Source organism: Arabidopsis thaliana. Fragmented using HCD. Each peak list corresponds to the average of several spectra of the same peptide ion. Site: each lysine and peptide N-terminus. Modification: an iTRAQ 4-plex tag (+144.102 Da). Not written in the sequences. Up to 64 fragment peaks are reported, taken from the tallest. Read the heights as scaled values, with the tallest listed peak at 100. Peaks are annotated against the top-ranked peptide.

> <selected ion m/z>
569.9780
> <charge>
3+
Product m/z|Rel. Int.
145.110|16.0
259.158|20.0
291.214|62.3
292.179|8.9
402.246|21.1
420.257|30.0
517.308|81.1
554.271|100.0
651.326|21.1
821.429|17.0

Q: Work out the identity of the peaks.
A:
y(1) +K 291.214
y(2) +E 420.257
y(3) +P 517.308
y(3)(2+) 259.158
b(1) +F 292.179
b(3) +FD 554.271
b(4) +P 651.326
b(6) +LG 821.429
y(2)-H2O 402.246
whole tag 145.110

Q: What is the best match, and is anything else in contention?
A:
#1 FFDPLGLAADPEK - 99%

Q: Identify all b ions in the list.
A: b1, b3, b4 and b6.